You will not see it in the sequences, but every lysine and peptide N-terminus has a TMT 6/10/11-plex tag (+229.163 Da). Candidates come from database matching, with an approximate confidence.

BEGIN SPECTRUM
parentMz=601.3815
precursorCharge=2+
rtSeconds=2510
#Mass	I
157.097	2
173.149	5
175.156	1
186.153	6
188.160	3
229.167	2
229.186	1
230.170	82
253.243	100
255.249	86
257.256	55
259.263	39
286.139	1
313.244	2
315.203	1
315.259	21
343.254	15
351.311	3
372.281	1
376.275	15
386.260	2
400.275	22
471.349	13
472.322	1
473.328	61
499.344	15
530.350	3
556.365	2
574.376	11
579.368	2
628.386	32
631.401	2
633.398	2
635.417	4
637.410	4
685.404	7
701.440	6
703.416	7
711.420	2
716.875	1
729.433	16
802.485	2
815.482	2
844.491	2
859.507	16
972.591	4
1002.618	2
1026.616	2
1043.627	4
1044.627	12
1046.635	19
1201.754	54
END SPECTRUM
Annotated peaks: y1 +K = 376.275; y2 +P = 473.328; y3 +T = 574.376; y4 +E = 703.416; y5 +V = 802.485; y6 +G = 859.507; b1 +I = 343.254; b2 +G = 400.275; b3 +V = 499.344; b4 +E = 628.386; b5 +T = 729.433; y3-H2O = 556.365; y4-H2O = 685.404; b5-H2O = 711.420; a1 = 315.259; a2 = 372.281; a3 = 471.349; a5 = 701.440; prec = 1201.754; int. GVE = 286.139; whole tag = 230.170
Plausible peptides:
* IGVETPK	confident, 99%
Mods: only the fixed ones; Formula: C49[13C]8H98N10[15N]2O15; Mass error: +0.1 ppm; Explained intensity: 52%; Bonds covered: 6 of 6; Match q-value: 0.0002; Residues the ladder does not order: none

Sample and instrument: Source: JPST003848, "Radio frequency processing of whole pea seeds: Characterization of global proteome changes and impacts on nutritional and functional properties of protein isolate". The origin of the sample is Lathyrus oleraceus subsp. oleraceus. Proteins were proteolysed with trypsin. The spectra were recorded on Q Exactive.